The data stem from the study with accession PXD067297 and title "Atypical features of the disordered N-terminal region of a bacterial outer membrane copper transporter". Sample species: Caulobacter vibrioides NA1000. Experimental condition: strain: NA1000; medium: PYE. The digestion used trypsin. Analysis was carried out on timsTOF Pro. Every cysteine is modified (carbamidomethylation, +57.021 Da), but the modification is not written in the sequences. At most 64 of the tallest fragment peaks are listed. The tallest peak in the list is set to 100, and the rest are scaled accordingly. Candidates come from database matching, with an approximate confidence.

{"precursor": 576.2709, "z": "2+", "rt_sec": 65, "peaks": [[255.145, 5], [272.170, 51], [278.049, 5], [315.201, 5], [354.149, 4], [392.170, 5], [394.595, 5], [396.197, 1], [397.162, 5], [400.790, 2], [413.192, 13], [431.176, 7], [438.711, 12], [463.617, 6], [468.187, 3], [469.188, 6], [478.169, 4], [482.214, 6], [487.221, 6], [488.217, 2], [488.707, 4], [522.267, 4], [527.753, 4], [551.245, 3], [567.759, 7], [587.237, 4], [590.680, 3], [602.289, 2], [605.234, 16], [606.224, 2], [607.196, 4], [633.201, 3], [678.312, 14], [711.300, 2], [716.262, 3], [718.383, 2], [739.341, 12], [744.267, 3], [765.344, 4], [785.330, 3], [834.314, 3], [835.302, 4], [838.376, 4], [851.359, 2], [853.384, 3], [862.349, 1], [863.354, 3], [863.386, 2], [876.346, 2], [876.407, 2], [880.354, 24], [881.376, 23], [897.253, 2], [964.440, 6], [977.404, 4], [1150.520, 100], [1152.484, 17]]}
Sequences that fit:
1. FQHHQSDPR - almost certain
Molecular formula: C49H70N18O15 | Calculated monoisotopic mass: 1150.5268 Da | Error: +0.4 ppm | Share of listed intensity explained: 35% | Cleavages seen: 7 of 8 | Organism: Caulobacter vibrioides | Neutral mass: 1150.527 Da
Explained peaks:
255.145	y2-17
272.170	y2
413.192	b3
438.711	y7^2
468.187	int HQSD
567.759	prec-17^2
602.289	y5
678.312	b5
739.341	y6
765.344	b6
862.349	b7-18
863.354	b7-17
876.407	y7
880.354	b7
977.404	b8